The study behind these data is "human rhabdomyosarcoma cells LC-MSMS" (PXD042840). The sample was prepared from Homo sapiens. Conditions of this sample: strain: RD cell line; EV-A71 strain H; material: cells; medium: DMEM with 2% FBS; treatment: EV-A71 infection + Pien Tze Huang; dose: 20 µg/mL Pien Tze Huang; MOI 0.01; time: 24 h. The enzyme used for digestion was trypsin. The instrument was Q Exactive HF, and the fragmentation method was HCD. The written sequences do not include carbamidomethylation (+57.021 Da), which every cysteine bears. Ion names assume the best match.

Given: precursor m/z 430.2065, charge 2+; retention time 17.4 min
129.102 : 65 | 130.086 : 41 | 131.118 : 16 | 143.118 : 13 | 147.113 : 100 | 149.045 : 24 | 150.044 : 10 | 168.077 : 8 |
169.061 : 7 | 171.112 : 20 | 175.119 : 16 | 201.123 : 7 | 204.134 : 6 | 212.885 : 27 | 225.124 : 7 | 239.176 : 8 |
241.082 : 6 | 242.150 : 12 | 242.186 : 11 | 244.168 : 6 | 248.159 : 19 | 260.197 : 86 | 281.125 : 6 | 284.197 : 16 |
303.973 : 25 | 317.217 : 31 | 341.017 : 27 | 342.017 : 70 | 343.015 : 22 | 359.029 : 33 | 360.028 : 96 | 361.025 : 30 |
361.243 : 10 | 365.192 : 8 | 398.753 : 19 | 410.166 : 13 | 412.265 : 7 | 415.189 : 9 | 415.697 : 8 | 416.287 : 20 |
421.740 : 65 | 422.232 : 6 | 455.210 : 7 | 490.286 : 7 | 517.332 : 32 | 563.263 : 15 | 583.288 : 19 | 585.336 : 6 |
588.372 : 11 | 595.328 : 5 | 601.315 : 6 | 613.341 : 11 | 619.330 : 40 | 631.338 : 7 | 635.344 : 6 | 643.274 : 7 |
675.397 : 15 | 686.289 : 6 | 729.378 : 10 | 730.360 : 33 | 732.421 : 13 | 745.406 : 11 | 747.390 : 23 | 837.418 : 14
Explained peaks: 147.113 is y1+, 248.159 is y2+, 361.243 is y3+, 490.286 is y4+, 619.330 is y5+, 241.082 is b2+, 129.102 is y1-H2O+, 130.086 is y1-NH3+, 601.315 is y5-H2O+, 730.360 is y6-H2O+
Proposed peptides:
1. (-17.03)-QEEELTK, 99%
Calculated monoisotopic mass: 858.3971 Da
Mass error: +1.6 ppm
Bonds covered: 5 of 6
Protein: UBX domain-containing protein 4 (UBXN4, Q92575)
Protein positions: 242-248
Taxon: Homo sapiens